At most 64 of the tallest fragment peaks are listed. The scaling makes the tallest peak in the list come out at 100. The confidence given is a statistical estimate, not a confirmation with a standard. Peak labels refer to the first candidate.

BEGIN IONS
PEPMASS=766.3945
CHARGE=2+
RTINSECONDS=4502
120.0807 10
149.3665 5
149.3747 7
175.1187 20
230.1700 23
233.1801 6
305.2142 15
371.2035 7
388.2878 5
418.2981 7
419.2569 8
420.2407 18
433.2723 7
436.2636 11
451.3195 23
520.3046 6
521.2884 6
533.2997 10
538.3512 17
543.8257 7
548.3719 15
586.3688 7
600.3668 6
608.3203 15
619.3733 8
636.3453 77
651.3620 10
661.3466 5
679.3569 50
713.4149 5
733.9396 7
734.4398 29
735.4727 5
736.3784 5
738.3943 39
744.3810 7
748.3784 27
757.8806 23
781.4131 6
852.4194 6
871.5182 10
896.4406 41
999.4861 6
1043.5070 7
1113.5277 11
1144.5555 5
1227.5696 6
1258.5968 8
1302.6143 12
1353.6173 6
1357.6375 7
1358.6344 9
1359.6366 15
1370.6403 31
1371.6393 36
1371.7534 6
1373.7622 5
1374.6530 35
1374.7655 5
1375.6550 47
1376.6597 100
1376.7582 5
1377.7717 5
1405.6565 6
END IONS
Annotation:
175.1187  y1
636.3453  y5
852.4194  y7
999.4861  y8
1113.5277  y9
419.2569  b1
533.2997  b2
781.4131  b4
896.4406  b5
1043.5070  b6
1144.5555  b7
1258.5968  b8
371.2035  y3-17
757.8806  parent-17^2+
120.0807  imm F
305.2142  whole tag
Top hit: (tmtpro)-NNFTDFTNVR (very strong)
Chemical formula: C61[13C]7H103N17[15N]2O21 | Monoisotopic mass: 1530.7751 Da | Bonds covered: 9 of 9 | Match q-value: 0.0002 | Protein's organism: Homo sapiens | Observed mass: 1530.774 Da | Residues whose order the peaks leave open: none

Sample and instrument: The sample under study is from Homo sapiens. The sample: strain: GSC456; material: glioblastoma stem cells; health: glioblastoma; fraction: 04. Peptides were generated by digestion with trypsin. Mass spectrometer Orbitrap Fusion Lumos, fragmentation HCD.